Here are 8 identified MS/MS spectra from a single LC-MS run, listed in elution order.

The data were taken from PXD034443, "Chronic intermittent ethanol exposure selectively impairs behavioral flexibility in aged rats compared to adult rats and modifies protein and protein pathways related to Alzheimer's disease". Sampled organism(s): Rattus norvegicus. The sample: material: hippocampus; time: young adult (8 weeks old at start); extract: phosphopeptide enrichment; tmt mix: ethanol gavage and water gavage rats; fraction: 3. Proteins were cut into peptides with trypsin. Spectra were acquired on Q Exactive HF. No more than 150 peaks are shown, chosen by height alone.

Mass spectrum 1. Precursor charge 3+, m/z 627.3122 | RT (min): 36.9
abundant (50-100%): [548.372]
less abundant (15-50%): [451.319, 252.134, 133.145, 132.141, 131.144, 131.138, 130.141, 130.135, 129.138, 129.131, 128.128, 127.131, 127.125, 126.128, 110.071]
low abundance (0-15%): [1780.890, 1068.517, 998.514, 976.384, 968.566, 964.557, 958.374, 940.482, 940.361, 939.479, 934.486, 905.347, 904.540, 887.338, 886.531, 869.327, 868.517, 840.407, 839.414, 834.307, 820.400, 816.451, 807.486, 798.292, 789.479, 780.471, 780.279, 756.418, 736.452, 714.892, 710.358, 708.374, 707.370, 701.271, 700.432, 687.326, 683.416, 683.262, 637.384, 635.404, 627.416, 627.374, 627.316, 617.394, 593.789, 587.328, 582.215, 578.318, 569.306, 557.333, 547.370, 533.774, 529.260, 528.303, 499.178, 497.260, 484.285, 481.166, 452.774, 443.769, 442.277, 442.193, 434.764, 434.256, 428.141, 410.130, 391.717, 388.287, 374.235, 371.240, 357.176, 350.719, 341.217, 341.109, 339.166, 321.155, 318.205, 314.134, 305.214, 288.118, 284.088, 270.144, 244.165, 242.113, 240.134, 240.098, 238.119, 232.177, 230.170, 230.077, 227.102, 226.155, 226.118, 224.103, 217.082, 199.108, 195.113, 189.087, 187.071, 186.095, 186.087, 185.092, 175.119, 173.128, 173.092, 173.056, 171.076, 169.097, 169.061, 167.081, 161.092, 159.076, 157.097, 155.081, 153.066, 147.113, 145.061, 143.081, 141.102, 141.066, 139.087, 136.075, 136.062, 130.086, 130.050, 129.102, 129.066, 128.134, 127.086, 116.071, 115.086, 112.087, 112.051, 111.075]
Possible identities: {"EGDGSATTDAAPATSPK(tmtpro)": 0.99}
Assigned peaks:
115.086: internal AA-CO
126.128: tag reporter
127.125: tag reporter
127.131: tag reporter
128.128: tag reporter
128.134: tag reporter
129.131: tag reporter
129.138: tag reporter
130.135: tag reporter
130.141: tag reporter
131.138: tag reporter
131.144: tag reporter
132.141: tag reporter
133.145: tag reporter
141.102: internal AP-CO
143.081: internal AA
145.061: internal GS
155.081: internal AT-H2O
157.097: internal SP-CO
159.076: a2
161.092: internal TS-CO
167.081: internal SP-H2O
169.061: b2-H2O
169.097: internal AP
171.076: internal TS-H2O
173.056: internal GD
173.092: internal AT
185.092: internal SP
186.095: internal SP isotope
187.071: b2
189.087: internal TS
217.082: internal TD
230.077: internal GDG
240.134: internal AAP
252.134: internal PAT-H2O
270.144: internal PAT
284.088: b3-H2O
288.118: internal TDA
305.214: intact tag
318.205: y3 2+
341.109: b4-H2O
357.176: internal PATS
428.141: b5-H2O
443.769: y6-H2O 2+
451.319: y1
452.774: y6 2+
499.178: b6-H2O
548.372: y2
617.394: y3-H2O
635.404: y3
701.271: b8-H2O
736.452: y4
789.479: y5-H2O
807.486: y5
834.307: b9
886.531: y6-H2O
887.338: b10-H2O
904.540: y6
905.347: b10
958.374: b11-H2O
976.384: b11

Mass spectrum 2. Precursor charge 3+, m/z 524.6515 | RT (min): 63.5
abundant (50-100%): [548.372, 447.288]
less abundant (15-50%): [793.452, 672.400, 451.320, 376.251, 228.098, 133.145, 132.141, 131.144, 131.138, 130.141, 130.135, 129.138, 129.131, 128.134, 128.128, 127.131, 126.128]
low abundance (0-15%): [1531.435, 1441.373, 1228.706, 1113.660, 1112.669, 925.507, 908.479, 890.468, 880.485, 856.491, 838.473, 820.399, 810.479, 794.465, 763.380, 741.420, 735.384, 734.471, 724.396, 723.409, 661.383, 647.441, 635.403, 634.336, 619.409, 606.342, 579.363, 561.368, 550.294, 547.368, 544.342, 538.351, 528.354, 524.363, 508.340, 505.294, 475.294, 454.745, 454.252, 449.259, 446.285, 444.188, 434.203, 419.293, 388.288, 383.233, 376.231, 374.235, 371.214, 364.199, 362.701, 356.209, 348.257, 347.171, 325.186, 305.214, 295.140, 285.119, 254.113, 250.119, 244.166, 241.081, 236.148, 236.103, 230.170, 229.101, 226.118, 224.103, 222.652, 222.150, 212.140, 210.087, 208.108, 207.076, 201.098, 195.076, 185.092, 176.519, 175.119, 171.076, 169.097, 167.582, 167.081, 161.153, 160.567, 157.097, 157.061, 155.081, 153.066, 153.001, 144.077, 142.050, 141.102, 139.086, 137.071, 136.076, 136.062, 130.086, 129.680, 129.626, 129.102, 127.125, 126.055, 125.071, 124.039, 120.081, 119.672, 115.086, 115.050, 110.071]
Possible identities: {"(tmtpro)-AAPQS(-h2o)PSVPK(tmtpro)": 0.90}
Assigned peaks:
126.128: tag reporter
127.125: tag reporter
127.131: tag reporter
128.128: tag reporter
128.134: tag reporter
129.131: tag reporter
129.138: tag reporter
130.135: tag reporter
130.141: tag reporter
131.138: tag reporter
131.144: tag reporter
132.141: tag reporter
133.145: tag reporter
139.086: internal S(-h2o)P-CO
141.102: internal AP-CO
157.097: internal PS-CO
167.081: internal S(-h2o)P
169.097: internal AP
185.092: internal PS
226.118: internal PQ
236.103: internal S(-h2o)PS-H2O
254.113: internal S(-h2o)PS
295.140: internal PQS(-h2o)
305.214: intact tag
348.257: a1
376.251: b1
419.293: a2
447.288: b2
451.320: y1
544.342: b3
548.372: y2
647.441: y3
672.400: b4
723.409: b5-H2O
724.396: b5-NH3
734.471: y4
741.420: b5
810.479: a6
838.473: b6
908.479: b7-NH3
925.507: b7

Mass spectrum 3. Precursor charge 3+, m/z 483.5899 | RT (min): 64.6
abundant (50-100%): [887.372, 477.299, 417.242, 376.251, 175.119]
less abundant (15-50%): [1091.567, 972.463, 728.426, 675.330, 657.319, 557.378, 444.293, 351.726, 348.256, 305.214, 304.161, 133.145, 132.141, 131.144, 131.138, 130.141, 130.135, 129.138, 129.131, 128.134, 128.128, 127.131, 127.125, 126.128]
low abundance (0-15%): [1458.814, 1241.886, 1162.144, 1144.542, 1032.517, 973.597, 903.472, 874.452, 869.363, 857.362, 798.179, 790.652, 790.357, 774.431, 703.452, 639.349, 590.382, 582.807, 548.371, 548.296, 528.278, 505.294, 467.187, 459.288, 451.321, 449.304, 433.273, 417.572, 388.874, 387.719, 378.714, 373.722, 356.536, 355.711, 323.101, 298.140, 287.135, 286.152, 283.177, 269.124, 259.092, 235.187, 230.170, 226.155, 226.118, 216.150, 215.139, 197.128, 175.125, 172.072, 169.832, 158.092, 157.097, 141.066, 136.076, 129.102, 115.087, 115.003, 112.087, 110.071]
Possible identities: {"(tmtpro)-ATIS(-h2o)DEEIER": 0.90}
Assigned peaks:
112.087: imm(R-NH3)
126.128: tag reporter
127.125: tag reporter
127.131: tag reporter
128.128: tag reporter
128.134: tag reporter
129.131: tag reporter
129.138: tag reporter
130.135: tag reporter
130.141: tag reporter
131.138: tag reporter
131.144: tag reporter
132.141: tag reporter
133.145: tag reporter
158.092: y1-NH3
175.119: y1
197.128: internal TI-H2O
215.139: internal TI
259.092: internal EE
286.152: y2-H2O
287.135: y2-NH3
298.140: internal IS(-h2o)D
304.161: y2
305.214: intact tag
348.256: a1
376.251: b1
417.242: y3
449.304: a2
459.288: b2-H2O
477.299: b2
528.278: y4-H2O
590.382: b3
657.319: y5-H2O
675.330: y5
774.431: b5
790.357: y6
903.472: b6
972.463: y8
1032.517: b7

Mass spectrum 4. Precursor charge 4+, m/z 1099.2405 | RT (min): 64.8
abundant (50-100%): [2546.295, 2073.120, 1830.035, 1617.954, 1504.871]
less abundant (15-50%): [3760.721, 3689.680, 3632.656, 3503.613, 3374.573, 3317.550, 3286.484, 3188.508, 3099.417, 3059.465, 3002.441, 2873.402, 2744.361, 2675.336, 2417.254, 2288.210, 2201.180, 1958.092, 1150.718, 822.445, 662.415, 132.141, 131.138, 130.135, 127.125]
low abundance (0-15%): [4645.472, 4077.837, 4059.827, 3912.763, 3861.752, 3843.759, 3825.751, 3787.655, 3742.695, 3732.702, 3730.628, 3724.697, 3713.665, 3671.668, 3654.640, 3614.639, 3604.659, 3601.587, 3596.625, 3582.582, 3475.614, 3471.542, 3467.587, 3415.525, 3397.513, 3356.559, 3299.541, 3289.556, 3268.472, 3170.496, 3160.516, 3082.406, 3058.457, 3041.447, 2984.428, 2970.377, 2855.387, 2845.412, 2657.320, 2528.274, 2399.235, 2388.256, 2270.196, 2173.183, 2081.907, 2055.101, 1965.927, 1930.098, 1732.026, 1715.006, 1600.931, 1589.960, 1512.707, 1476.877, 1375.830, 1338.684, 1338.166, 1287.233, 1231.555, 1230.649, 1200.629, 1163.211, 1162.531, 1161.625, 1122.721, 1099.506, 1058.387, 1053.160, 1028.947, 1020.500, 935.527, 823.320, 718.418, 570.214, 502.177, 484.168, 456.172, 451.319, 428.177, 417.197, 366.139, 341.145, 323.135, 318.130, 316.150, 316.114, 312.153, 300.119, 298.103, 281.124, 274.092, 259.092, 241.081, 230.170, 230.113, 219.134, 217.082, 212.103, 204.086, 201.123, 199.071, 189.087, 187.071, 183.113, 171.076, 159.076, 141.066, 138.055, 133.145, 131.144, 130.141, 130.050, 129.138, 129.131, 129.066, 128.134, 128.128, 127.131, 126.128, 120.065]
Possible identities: {"(tmtpro)-RQEK(tmtpro)PQELPDQDQSEEES(ph)EEGEEGEEGATSEVT": 0.95}
Assigned peaks:
120.065: y1
126.128: tag reporter
127.125: tag reporter
127.131: tag reporter
128.128: tag reporter
128.134: tag reporter
129.066: internal GA
129.131: tag reporter
129.138: tag reporter
130.135: tag reporter
130.141: tag reporter
131.138: tag reporter
131.144: tag reporter
132.141: tag reporter
133.145: tag reporter
159.076: internal EG-CO
171.076: internal TS-H2O
187.071: internal EG
189.087: internal TS
199.071: internal SE-H2O
201.123: y2-H2O
212.103: internal GAT-H2O
217.082: internal SE
219.134: y2
230.113: internal GAT
241.081: internal EE-H2O
259.092: internal EE
298.103: internal EEG-H2O
300.119: internal TSE-H2O
316.114: internal EEG
316.150: internal SEV
318.130: internal TSE
341.145: internal PDQ
417.197: y4-H2O
456.172: internal PDQD
718.418: b3
1053.160: b21 3+
1122.721: a4
1150.718: b4
1338.166: b17 2+
1375.830: b6
1476.877: a7
1504.871: b7
1589.960: a8
1600.931: b8-NH3
1617.954: b8
1715.006: b9
1830.035: b10
1930.098: a11
1958.092: b11
2055.101: b12-H2O
2073.120: b12
2173.183: a13
2201.180: b13
2270.196: b14-H2O
2288.210: b14
2399.235: b15-H2O
2417.254: b15
2528.274: b16-H2O
2546.295: b16
2657.320: b17-H2O
2675.336: b17
2744.361: b18-H3PO4
2873.402: b19-H3PO4
3002.441: b20-H3PO4
3059.465: b21-H3PO4
3082.406: b20-H2O
3188.508: b22-H3PO4
3268.472: b22-H2O
3286.484: b22
3317.550: b23-H3PO4
3374.573: b24-H3PO4
3397.513: b23-H2O
3415.525: b23
3503.613: b25-H3PO4
3601.587: b25
3632.656: b26-H3PO4
3689.680: b27-H3PO4
3730.628: b26
3760.721: b28-H3PO4
3787.655: b27
3861.752: b29-H3PO4
4077.837: b31-H3PO4

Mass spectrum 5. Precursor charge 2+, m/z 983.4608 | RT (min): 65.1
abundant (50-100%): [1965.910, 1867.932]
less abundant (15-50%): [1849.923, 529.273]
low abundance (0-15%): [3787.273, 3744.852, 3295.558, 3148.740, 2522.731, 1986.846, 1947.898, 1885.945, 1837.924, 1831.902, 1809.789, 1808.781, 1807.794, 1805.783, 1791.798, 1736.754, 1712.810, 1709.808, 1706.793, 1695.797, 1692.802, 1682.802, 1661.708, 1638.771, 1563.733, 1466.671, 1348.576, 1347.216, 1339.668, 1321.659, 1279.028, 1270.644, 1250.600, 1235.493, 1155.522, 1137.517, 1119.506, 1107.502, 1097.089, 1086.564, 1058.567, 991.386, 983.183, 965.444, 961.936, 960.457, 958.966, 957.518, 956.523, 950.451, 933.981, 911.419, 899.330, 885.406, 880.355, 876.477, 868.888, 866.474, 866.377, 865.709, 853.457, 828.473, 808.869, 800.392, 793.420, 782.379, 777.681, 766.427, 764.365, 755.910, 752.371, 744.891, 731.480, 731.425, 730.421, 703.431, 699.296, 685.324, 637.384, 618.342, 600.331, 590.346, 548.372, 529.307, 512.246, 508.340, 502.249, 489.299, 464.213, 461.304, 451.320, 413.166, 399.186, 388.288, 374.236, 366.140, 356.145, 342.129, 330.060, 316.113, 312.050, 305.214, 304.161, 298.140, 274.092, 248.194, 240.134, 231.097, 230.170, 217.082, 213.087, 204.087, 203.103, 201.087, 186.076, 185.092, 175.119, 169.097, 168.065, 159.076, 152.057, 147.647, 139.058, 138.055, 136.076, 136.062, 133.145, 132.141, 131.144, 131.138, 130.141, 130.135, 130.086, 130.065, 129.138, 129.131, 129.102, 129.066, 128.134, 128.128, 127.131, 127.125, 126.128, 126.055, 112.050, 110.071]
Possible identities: {"(tmtpro)-PSELPEEPSS(ph)PQER": 0.90, "(tmtpro)-PSELPEEPS(ph)SPQER": 0.05}
Localization is not certain.
Assigned peaks for the first candidate:
126.128: tag reporter
127.125: tag reporter
127.131: tag reporter
128.128: tag reporter
128.134: tag reporter
129.131: tag reporter
129.138: tag reporter
130.135: tag reporter
130.141: tag reporter
131.138: tag reporter
131.144: tag reporter
132.141: tag reporter
133.145: tag reporter
175.119: y1
304.161: y2
305.214: intact tag
356.145: internal PEE
461.304: a2
489.299: b2
512.246: y4-NH3
529.273: y4
590.346: a3
600.331: b3-H2O
618.342: b3
685.324: y6-H3PO4
703.431: a4
731.425: b4
782.379: y7-H3PO4
828.473: b5
880.355: y7
911.419: y8-H3PO4
957.518: b6
991.386: y8-H2O
1058.567: a7
1086.564: b7
1137.517: y10-H3PO4
1235.493: y10
1250.600: y11-H3PO4
1270.644: b9
1339.668: b10-H3PO4
1348.576: y11
1466.671: y13-H3PO4
1791.798: b13
1965.910: prec

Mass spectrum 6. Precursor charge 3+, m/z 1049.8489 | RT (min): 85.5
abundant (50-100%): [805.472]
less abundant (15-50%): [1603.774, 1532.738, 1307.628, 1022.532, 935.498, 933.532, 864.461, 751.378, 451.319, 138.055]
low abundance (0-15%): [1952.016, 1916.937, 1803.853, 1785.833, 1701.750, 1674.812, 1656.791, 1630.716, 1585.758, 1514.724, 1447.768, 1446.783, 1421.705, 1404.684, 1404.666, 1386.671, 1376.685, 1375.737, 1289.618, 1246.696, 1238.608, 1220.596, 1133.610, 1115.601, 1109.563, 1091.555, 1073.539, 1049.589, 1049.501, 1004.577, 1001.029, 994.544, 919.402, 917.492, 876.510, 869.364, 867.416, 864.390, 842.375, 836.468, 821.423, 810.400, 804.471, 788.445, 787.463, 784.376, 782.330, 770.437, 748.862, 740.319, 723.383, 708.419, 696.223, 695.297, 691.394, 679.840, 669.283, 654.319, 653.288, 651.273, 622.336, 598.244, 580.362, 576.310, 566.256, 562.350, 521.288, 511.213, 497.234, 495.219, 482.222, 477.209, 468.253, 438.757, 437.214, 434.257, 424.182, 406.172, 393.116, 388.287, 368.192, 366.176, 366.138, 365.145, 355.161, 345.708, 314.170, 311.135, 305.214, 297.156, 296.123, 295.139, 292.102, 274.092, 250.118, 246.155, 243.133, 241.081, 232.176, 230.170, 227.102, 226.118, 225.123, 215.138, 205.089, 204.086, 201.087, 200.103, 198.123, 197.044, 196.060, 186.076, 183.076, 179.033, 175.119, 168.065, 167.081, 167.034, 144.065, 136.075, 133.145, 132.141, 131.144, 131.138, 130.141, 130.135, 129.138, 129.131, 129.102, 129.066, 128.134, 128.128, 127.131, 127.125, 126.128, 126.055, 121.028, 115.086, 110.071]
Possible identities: {"(tmtpro)-ESTELASSES(ph)PQAAELEAGAPQEK(tmtpro)": 0.99}
Assigned peaks:
126.128: tag reporter
127.125: tag reporter
127.131: tag reporter
128.128: tag reporter
128.134: tag reporter
129.066: internal AG
129.131: tag reporter
129.138: tag reporter
130.135: tag reporter
130.141: tag reporter
131.138: tag reporter
131.144: tag reporter
132.141: tag reporter
133.145: tag reporter
183.076: internal AE-H2O
198.123: internal PQ-CO
200.103: internal QA
201.087: internal AE
215.138: internal EL-CO
225.123: internal EL-H2O
226.118: internal PQ
243.133: internal EL
297.156: internal PQA
305.214: intact tag
314.170: internal ELA
345.708: y3-H2O 2+
355.161: internal PQE
368.192: internal PQAA
393.116: internal S(ph)PQ
434.257: b1
438.757: y5 2+
451.319: y1
497.234: internal PQAAE
521.288: b2
562.350: y2-H2O
580.362: y2
622.336: b3
691.394: y3-NH3
708.419: y3
723.383: a4
751.378: b4
787.463: y4-H2O
788.445: y4-NH3
805.472: y4
836.468: a5
864.461: b5
876.510: y5
917.492: b6-H2O
933.532: y6
935.498: b6
1004.577: y7
1022.532: b7
1091.555: b8-H2O
1109.563: b8
1115.601: y8-H2O
1133.610: y8
1220.596: b9-H2O
1238.608: b9
1246.696: y9
1307.628: b10-H3PO4
1375.737: y10
1404.684: b11-H3PO4
1446.783: y11
1532.738: b12-H3PO4
1603.774: b13-H3PO4
1630.716: b12
1674.812: b14-H3PO4
1701.750: b13
1803.853: b15-H3PO4
1916.937: b16-H3PO4

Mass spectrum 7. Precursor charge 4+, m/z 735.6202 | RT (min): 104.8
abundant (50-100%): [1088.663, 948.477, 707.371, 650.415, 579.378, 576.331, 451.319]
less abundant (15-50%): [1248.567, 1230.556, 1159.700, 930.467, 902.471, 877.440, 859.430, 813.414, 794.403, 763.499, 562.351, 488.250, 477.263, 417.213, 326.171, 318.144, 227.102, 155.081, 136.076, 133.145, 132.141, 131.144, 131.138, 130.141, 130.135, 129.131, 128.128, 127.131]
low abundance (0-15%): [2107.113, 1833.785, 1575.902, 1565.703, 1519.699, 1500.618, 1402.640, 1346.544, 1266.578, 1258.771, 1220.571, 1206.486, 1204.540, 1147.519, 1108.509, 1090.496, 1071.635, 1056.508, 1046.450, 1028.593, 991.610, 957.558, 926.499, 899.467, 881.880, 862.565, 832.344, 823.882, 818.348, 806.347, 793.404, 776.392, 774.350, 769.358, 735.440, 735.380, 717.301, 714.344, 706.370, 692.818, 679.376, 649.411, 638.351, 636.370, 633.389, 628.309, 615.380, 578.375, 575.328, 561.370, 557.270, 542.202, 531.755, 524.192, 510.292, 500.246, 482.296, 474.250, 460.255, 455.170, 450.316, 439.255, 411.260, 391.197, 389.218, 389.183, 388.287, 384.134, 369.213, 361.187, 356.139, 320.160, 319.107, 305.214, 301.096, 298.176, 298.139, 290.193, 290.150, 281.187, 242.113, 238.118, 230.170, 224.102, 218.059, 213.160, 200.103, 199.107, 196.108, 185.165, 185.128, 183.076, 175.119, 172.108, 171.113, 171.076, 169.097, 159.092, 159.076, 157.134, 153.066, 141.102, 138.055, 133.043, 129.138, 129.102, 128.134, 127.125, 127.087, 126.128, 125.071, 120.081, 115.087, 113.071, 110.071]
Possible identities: {"(tmtpro)-GDVMST(ph)AC(cam)GTPGYVAPEVLAQK(tmtpro)": 0.95}
Assigned peaks:
126.128: tag reporter
127.087: internal PG-CO
127.125: tag reporter
127.131: tag reporter
128.128: tag reporter
128.134: tag reporter
129.131: tag reporter
129.138: tag reporter
130.135: tag reporter
130.141: tag reporter
131.138: tag reporter
131.144: tag reporter
132.141: tag reporter
133.043: imm(C(cam))
133.145: tag reporter
136.076: imm(Y)
141.102: internal AP-CO
155.081: internal PG
157.134: internal LA-CO
159.076: internal GT
169.097: internal AP
171.113: internal VA
172.108: internal AQ-CO
185.128: internal LA
185.165: internal VL-CO
199.107: internal TP
200.103: internal AQ
213.160: internal VL
218.059: internal C(cam)G
227.102: internal PE
290.193: y2 2+
298.139: internal APE
301.096: internal C(cam)GT-H2O
305.214: intact tag
318.144: internal PGY
319.107: internal C(cam)GT
320.160: internal GYV
326.171: internal PEV
391.197: internal GYVA
417.213: internal PGYV
439.255: internal PEVL
451.319: y1
477.263: b2
488.250: internal PGYVA
510.292: internal PEVLA
561.370: y2-H2O
562.351: y2-NH3
576.331: b3
579.378: y2
633.389: y3-NH3
638.351: internal PEVLAQ
650.415: y3
679.376: a4
707.371: b4
763.499: y4
776.392: b5-H2O
794.403: b5
862.565: y5
877.440: b6-H3PO4
948.477: b7-H3PO4
991.610: y6
1046.450: b7
1071.635: y7-NH3
1088.663: y7
1108.509: b8-H3PO4
1159.700: y8
1206.486: b8
1258.771: y9
1266.578: b10-H3PO4
1346.544: b10-H2O
1500.618: b12-H2O
1575.902: y12
1833.785: b15-H2O

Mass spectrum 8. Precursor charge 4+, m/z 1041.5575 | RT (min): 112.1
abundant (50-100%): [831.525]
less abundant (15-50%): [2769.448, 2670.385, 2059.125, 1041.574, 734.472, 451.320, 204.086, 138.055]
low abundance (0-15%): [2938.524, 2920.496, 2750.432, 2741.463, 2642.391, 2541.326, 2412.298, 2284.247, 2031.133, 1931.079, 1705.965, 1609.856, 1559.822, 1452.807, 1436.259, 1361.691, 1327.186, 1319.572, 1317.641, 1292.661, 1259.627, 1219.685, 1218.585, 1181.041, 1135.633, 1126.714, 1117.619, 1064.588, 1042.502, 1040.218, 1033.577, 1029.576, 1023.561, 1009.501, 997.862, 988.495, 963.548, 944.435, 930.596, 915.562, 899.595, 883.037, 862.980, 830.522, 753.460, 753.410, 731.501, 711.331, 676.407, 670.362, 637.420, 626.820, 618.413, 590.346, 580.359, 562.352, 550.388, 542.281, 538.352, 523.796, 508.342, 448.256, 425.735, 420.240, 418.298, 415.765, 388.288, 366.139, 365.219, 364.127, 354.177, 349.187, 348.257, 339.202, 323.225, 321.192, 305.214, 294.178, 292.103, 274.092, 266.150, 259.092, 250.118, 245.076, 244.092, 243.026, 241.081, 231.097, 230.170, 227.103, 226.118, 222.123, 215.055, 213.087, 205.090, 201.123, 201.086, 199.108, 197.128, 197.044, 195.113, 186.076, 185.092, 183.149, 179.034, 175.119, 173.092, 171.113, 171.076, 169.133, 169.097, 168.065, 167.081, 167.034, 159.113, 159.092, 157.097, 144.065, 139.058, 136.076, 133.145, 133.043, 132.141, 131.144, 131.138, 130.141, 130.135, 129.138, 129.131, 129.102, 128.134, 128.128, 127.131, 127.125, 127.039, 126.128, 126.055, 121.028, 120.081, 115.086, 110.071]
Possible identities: {"(tmtpro)-N(deam)GIY(ph)PLTAFGLPRPQQPQQEEVTSPVVPPSVK(tmtpro)": 0.90}
Assigned peaks:
120.081: imm(F)
126.128: tag reporter
127.125: tag reporter
127.131: tag reporter
128.128: tag reporter
128.134: tag reporter
129.131: tag reporter
129.138: tag reporter
130.135: tag reporter
130.141: tag reporter
131.138: tag reporter
131.144: tag reporter
132.141: tag reporter
133.145: tag reporter
136.076: imm(Y)
305.214: intact tag
354.177: internal PQQ
420.240: b1
451.320: y1
550.388: y2
562.352: a3
590.346: b3
637.420: y3
711.331: internal PQQEEV
734.472: y4
831.525: y5
930.596: y6
1126.714: y8